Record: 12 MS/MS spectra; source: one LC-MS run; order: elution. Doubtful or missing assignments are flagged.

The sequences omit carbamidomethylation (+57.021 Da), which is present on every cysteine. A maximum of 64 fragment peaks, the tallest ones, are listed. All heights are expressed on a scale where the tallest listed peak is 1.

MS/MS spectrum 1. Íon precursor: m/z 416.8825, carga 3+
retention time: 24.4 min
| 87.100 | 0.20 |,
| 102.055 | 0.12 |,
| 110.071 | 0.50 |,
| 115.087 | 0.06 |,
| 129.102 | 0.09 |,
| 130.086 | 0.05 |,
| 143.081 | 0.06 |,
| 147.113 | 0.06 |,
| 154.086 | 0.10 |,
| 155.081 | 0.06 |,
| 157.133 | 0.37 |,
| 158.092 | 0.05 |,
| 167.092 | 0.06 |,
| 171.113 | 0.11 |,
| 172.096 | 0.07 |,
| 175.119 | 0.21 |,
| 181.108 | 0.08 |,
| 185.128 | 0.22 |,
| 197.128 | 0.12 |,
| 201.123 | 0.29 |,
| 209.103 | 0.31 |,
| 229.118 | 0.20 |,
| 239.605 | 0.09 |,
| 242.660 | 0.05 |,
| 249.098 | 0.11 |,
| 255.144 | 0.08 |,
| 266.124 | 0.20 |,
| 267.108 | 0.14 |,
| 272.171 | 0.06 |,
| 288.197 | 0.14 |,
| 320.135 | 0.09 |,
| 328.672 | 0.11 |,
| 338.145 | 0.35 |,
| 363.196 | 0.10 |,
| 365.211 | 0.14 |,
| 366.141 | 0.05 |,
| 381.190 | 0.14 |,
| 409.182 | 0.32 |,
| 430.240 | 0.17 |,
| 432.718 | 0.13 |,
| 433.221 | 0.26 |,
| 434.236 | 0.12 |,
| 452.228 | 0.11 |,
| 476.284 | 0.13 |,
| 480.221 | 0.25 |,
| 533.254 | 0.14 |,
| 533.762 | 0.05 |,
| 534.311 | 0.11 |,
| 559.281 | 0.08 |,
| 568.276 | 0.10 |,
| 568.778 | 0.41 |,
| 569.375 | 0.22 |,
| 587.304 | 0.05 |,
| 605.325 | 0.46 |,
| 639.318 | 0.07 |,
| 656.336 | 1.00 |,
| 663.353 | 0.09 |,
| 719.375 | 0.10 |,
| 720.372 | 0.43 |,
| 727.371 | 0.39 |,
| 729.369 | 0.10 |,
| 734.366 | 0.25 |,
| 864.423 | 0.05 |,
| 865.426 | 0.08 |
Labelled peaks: 175.119 is y(1) +R, 272.171 is y(2) +P, 430.240 is y(4) +GT, 559.281 is y(5) +E, 656.336 is y(6) +P, 328.672 is y(6)^2+, 727.371 is y(7) +A, 864.423 is y(8) +H, 432.718 is y(8)^2+, 568.276 is y(11)^2+ +AAE, 185.128 is b(2) +IA, 158.092 is y(1)-17, 255.144 is y(2)-17, 157.133 is a(2), 320.135 is int(AEH-18), 338.145 is int(AEH), 409.182 is int(AAEH), 102.055 is immonium E, 110.071 is immonium H
Leading candidate: IAAEHAPEGTPR
Estimated confidence: 0.99

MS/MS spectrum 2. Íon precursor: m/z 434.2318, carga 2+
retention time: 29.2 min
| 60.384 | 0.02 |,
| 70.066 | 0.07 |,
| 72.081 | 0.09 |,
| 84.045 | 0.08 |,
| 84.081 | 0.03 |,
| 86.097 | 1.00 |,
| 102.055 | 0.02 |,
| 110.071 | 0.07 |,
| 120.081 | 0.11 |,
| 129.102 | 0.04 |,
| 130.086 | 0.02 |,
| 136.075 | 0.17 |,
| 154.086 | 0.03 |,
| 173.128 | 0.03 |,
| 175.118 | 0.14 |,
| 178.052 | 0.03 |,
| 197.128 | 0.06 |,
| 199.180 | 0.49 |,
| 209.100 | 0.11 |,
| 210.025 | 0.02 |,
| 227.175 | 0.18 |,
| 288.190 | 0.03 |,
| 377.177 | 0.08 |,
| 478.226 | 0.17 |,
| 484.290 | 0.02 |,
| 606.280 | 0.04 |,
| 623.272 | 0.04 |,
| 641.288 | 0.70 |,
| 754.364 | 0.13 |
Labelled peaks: 175.118 is y(1) +R, 377.177 is y(3) +SD, 478.226 is y(4) +T, 641.288 is y(5) +Y, 754.364 is y(6) +L, 227.175 is b(2) +LL, 623.272 is y(5)-18, 199.180 is a(2), 86.097 is immonium L/I, 136.075 is immonium Y
Leading candidate: LLYTSDR
Estimated confidence: 0.99

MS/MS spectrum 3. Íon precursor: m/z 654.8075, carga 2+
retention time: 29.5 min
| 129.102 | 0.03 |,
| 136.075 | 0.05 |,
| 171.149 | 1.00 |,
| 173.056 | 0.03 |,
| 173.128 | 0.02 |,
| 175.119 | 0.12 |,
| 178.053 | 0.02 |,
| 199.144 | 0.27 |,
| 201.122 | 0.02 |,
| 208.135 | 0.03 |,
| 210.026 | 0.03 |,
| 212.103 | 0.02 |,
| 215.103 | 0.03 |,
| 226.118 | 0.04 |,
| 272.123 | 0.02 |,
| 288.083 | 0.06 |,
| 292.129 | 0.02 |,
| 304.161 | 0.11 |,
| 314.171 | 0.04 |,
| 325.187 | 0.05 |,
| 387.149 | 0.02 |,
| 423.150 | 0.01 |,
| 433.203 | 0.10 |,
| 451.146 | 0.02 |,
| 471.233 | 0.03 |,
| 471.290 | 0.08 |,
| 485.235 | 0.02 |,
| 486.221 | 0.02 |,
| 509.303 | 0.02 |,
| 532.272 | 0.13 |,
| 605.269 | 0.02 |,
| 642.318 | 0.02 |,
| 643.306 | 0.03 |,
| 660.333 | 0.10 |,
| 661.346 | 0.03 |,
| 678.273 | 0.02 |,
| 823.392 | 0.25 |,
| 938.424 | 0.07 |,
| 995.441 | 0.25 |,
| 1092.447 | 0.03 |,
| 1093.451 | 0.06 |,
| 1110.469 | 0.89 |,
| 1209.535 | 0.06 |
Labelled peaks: 175.119 is y(1) +R, 304.161 is y(2) +E, 433.203 is y(3) +E, 532.272 is y(4) +V, 660.333 is y(5) +Q, 823.392 is y(6) +Y, 938.424 is y(7) +D, 995.441 is y(8) +G, 1110.469 is y(9) +D, 1209.535 is y(10) +V, 605.269 is y(10)^2+, 199.144 is b(2) +VV, 314.171 is b(3) +D, 486.221 is b(5) +GD, 642.318 is y(5)-18, 643.306 is y(5)-17, 1093.451 is y(9)-17, 171.149 is a(2), 173.056 is int(DG), 215.103 is int(VD), 272.123 is int(VDG), 288.083 is int(DGD), 292.129 is int(YQ), 387.149 is int(VDGD), 451.146 is int(DGDY), 136.075 is immonium Y
Leading candidate: VVDGDYQVEER
Estimated confidence: 0.99

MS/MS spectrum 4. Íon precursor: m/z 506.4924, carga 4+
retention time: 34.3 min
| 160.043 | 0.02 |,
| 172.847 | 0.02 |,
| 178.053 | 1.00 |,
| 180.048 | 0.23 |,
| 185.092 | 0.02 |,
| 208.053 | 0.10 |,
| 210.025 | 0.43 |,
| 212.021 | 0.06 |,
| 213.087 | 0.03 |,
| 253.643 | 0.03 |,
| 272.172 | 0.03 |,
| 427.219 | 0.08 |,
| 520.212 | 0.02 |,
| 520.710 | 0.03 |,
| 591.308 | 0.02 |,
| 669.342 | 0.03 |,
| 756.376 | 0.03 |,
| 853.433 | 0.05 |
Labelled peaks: 272.172 is y(2) +PR, 253.643 is y(4)^2+ +PH, 669.342 is y(5) +Y, 756.376 is y(6) +S, 853.433 is y(7) +P, 427.219 is y(7)^2+, 520.212 is b(11)-18^2+, 520.710 is b(11)-17^2+
Leading candidate: QEFSHAGEGGGLPSYPHPR
Estimated confidence: 0.90

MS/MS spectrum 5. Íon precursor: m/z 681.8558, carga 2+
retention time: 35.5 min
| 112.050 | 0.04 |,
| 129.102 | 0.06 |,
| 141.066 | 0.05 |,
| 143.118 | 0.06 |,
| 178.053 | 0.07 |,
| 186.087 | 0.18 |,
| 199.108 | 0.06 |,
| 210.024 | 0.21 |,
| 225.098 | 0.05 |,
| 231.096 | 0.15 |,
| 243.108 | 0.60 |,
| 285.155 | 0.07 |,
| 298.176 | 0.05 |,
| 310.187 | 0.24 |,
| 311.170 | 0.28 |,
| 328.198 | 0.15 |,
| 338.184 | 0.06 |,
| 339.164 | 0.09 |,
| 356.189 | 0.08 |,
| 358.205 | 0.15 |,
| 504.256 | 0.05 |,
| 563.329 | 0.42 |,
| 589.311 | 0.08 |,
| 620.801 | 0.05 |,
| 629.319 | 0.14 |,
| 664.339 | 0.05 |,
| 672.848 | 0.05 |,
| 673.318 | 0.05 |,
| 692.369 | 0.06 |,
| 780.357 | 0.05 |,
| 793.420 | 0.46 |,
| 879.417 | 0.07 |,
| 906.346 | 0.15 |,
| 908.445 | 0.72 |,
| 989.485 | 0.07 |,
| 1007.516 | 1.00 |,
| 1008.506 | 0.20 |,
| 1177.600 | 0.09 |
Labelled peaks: 563.329 is y(4), 692.369 is y(5) +E, 793.420 is y(6) +T, 908.445 is y(7) +D, 1007.516 is y(8) +V, 504.256 is y(8)^2+, 589.311 is y(10)^2+ +GI, 186.087 is b(2) +AN, 243.108 is b(3) +G, 356.189 is b(4) +I, 129.102 is y(1)-18, 225.098 is b(3)-18, 338.184 is b(4)-18, 339.164 is b(4)-17, 879.417 is b(9)-18, 328.198 is a(4), 672.848 is p-18^2+, 231.096 is int(TE), 285.155 is int(NGI)
Leading candidate: ANGIVDTEPYRK
Estimated confidence: 0.99

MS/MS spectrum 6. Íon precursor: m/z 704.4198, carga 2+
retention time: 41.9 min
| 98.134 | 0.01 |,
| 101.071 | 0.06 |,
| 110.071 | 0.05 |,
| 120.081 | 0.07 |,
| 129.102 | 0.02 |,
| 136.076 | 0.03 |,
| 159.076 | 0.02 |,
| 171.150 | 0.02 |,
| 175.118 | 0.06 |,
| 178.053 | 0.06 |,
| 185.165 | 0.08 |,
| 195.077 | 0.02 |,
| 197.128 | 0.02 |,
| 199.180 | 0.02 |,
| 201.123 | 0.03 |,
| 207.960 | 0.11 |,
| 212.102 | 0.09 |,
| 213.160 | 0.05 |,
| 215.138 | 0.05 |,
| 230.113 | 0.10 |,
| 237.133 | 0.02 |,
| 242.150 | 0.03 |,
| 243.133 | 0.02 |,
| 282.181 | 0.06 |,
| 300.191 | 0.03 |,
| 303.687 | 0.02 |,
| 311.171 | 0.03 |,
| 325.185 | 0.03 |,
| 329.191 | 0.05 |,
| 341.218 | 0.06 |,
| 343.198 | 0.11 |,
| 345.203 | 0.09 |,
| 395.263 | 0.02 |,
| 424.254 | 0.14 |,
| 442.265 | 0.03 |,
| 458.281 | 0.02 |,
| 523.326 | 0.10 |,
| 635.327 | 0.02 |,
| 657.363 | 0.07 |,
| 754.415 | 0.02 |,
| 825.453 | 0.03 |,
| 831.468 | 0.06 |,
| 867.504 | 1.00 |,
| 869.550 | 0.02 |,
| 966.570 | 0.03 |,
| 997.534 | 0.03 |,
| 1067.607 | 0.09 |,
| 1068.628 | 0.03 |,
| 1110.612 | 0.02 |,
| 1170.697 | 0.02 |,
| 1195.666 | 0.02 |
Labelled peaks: 175.118 is y(1) +R, 657.363 is y(6), 329.191 is y(6)^2+, 867.504 is y(8) +PL, 966.570 is y(9) +V, 1067.607 is y(10) +T, 1195.666 is y(11) +Q, 213.160 is b(2) +VL, 341.218 is b(3) +Q, 442.265 is b(4) +T, 424.254 is b(4)-18, 523.326 is b(5)-18, 185.165 is a(2), 159.076 is int(SA), 197.128 is int(VP), 201.123 is int(TV), 212.102 is int(QT-18), 230.113 is int(QT), 242.150 is int(LQ), 325.185 is int(PQV), 343.198 is int(LQT), 101.071 is immonium Q
Leading candidate: VLQTVPLPQVSAR
Estimated confidence: 0.90

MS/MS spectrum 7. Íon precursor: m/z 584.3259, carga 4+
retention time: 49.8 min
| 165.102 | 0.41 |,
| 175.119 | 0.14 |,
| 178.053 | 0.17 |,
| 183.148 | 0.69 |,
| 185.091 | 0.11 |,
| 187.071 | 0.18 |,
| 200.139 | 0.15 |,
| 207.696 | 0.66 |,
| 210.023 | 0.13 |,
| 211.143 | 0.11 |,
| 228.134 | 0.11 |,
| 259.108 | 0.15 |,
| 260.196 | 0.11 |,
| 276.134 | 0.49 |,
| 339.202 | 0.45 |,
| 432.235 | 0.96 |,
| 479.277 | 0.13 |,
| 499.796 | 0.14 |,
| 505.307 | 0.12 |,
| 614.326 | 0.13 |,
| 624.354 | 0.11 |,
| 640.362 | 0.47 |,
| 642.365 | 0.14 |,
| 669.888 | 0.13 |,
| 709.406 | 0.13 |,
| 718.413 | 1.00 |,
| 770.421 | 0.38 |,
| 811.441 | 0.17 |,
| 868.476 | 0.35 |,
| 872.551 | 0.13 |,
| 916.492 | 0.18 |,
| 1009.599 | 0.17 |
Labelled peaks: no ion series assigned
Leading candidate: no reliable match

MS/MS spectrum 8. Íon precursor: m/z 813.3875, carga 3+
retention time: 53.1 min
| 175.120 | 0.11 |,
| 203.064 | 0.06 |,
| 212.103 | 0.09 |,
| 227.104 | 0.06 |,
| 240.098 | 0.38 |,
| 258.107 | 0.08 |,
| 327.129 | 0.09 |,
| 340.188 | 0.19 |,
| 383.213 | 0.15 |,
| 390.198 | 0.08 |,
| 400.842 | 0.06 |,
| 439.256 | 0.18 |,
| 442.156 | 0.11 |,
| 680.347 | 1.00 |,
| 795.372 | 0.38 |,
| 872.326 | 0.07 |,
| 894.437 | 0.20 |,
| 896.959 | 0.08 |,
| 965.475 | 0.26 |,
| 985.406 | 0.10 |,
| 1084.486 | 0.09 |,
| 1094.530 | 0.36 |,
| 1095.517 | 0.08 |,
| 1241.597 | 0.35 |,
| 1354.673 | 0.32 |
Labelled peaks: 175.120 is y(1) +R, 383.213 is y(3) +AH, 680.347 is y(6) +PAE, 795.372 is y(7) +D, 894.437 is y(8) +V, 965.475 is y(9) +A, 1094.530 is y(10) +E, 1241.597 is y(11) +F, 1354.673 is y(12) +L, 896.959 is y(16)^2+, 258.107 is b(2) +EQ, 872.326 is b(8), 985.406 is b(9) +L, 1084.486 is b(10) +V, 240.098 is b(2)-18, 327.129 is b(3)-18, 442.156 is b(4)-18, 203.064 is int(SD), 227.104 is int(PE), 340.188 is int(PEL), 439.256 is int(PELV)
Leading candidate: EQSDADPELVLFEAVDPAEAHR
Estimated confidence: 0.99

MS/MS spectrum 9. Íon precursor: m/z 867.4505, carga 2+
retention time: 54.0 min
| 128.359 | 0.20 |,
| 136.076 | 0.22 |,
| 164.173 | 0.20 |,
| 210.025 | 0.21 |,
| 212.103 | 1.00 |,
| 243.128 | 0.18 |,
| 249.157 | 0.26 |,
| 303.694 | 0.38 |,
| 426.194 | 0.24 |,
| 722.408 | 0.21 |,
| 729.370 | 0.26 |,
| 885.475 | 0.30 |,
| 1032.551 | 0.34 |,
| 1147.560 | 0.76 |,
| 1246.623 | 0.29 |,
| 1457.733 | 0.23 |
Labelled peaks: 722.408 is y(6), 885.475 is y(7) +Y, 1032.551 is y(8) +F, 1147.560 is y(9) +D, 1246.623 is y(10) +V, 1457.733 is y(12) +PN, 729.370 is y(12)^2+, 249.157 is a(2), 212.103 is int(PN), 426.194 is int(PNVD), 136.076 is immonium Y
Leading candidate: LYPNVDFYTGLIYR
Estimated confidence: 0.90

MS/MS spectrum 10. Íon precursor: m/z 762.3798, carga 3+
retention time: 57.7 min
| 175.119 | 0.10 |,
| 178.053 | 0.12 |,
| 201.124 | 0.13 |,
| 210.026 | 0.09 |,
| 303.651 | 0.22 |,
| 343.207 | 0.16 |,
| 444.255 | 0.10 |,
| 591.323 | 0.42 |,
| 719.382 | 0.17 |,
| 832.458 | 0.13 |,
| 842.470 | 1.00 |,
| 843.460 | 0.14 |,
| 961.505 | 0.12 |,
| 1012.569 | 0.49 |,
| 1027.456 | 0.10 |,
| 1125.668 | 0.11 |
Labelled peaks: 175.119 is y(1) +R, 343.207 is y(3) +PA, 444.255 is y(4) +T, 591.323 is y(5) +F, 719.382 is y(6) +Q, 832.458 is y(7) +I, 961.505 is y(8) +E, 1027.456 is b(10)
Leading candidate: ALGSWDPNADPSIEIQFTPAR
Estimated confidence: 0.90

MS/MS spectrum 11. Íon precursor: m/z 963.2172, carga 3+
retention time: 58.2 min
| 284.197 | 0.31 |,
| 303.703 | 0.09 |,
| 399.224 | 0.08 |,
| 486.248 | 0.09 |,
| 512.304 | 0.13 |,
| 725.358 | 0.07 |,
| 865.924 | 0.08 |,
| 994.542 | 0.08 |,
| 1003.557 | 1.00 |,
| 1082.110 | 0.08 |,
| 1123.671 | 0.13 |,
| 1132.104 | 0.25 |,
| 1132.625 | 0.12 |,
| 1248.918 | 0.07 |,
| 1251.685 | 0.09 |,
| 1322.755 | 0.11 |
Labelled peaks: 1123.671 is y(10), 1322.755 is y(12) +AQ, 1003.557 is y(19)^2+, 1132.104 is y(22)^2+ +TGV, 284.197 is b(3) +VAI, 512.304 is b(5) +ID, 994.542 is y(19)-18^2+
Leading candidate: VAIIDITGVPTVDTAVAQHLLQTVSAVR
Estimated confidence: 0.60
Not ruled out: anything else, 0.40

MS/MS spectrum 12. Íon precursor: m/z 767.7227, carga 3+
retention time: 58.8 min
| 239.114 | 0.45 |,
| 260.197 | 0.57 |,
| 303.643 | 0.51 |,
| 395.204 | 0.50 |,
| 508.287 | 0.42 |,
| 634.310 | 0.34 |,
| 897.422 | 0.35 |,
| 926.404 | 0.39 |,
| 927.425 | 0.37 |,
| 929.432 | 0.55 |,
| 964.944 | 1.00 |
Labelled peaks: 260.197 is y(2) +IK, 897.422 is y(16)^2+, 395.204 is b(4), 508.287 is b(5) +L, 926.404 is b(9), 929.432 is b(17)^2+, 964.944 is b(18)^2+ +A, 239.114 is int(TH)
Leading candidate: GVTHLDTSDYYGPHTVNALIK
Estimated confidence: 0.90

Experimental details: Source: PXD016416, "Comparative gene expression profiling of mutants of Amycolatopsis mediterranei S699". Origin (species): Amycolatopsis mediterranei S699. Experimental condition: material: cells. Enzyme used for proteolysis: trypsin. What were the spectra measured on? Q Exactive.